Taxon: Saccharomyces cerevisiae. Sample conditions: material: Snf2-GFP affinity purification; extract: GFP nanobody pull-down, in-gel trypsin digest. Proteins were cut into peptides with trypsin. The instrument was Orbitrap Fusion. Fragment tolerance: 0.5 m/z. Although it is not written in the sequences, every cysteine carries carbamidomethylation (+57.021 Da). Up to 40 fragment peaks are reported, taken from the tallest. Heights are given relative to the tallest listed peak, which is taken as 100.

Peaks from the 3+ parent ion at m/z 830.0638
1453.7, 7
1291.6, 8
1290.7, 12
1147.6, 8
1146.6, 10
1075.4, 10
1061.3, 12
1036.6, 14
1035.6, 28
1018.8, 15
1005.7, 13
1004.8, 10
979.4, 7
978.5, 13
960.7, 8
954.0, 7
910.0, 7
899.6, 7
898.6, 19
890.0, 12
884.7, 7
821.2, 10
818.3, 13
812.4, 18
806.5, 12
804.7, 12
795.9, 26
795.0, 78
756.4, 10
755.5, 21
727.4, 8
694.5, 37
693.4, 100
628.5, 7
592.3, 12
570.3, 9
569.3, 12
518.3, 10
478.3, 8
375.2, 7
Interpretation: IPSASIWGNGYSGYGN[Deamidated]GITNTTTR
P(correct): 95%
Alternative assignments: none close
Formula: C108H162N30O38 | Monoisotopic mass: 2487.1666 Da | Error: +1.2 ppm | Intensity explained: 60% | Bonds covered: 12 of 23 | From protein: SWI/SNF chromatin-remodeling complex subunit SNF5 (SNF5, P18480) | Position in protein: 402-425 | Protein's organism: Saccharomyces cerevisiae | Residues whose order the peaks leave open: I1-I6, N9-Y11, N16-G17, T21-R24
Ions assigned:
  693.4 y6
  694.5 y6 isotope
  1035.6 y10
  755.5 b7
  898.6 b18^2+
  812.4 b8
  1036.6 y10 isotope
  978.5 y9
  1290.7 b13
  592.3 y5
  806.5 y7
  569.3 b6
  756.4 b7 isotope
  518.3 y10^2+
  1146.6 b11
  727.4 b14^2+
  1147.6 b11 isotope
  960.7 y18^2+
  478.3 y4
  1291.6 b13 isotope
  1453.7 b14
  628.5 y12^2+
  979.4 y9 isotope